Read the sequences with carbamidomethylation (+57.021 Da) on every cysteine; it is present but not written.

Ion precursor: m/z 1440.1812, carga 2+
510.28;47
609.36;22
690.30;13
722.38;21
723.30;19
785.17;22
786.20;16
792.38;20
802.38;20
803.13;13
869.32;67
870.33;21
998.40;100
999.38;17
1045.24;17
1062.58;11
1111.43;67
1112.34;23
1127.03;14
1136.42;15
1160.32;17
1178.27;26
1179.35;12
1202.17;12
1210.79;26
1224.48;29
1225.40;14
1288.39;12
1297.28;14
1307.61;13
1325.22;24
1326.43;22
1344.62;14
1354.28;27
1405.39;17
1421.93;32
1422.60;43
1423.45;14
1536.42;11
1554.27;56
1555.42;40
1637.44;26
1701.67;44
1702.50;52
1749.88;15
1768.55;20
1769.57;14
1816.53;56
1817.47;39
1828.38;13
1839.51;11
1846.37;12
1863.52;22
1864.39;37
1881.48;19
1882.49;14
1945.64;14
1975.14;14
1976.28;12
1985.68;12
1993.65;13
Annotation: 510.28 y4 | 609.36 y5 | 722.38 y6 | 869.32 y7 | 998.40 y8 | 1111.43 y9 | 1224.48 y10 | 1701.67 y14 | 1816.53 y15 | 1945.64 y16 | 1354.28 y24(2+) | 1178.27 b12 | 1554.27 b15 | 1768.55 b17 | 1881.48 b18 | 1985.68 y17-NH3 | 690.30 b7-NH3 | 802.38 b8-H2O | 803.13 b8-NH3 | 1045.24 b11-H2O | 1160.32 b12-H2O | 1536.42 b15-H2O | 1637.44 b16-H2O | 1863.52 b18-H2O | 1993.65 b19-NH3 | 1297.28 y23(2+) or a13 | 1422.60 y12-NH3 or b14-H2O | 870.33 y7 isotope | 999.38 y8 isotope | 1112.34 y9 isotope | 1179.35 b12 isotope | 1225.40 y10 isotope | 1555.42 b15 isotope | 1702.50 y14 isotope | 1769.57 b17 isotope | 1817.47 y15 isotope | 1882.49 b18 isotope
Possible identities: {"ATNGDTFLGGEDFDNTLLEFLVSEFK": "firm, 99%"}
Modifications: none | Molecular formula: C130H191N29O45 | Monoisotopic mass: 2878.3549 Da | Share of listed intensity explained: 72% | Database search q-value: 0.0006 | Order not shown by the fragments: A1-T2, N3-G10, F13-N15, S23-K26

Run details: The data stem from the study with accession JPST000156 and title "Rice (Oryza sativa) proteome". Taxon: Oryza sativa. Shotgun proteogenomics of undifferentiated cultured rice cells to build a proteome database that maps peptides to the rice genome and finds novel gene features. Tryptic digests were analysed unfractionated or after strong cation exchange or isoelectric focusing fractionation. Peptides were produced with trypsin as the protease. Data were collected on LTQ Orbitrap. MS2 resolution: low (0.5 m/z tolerance).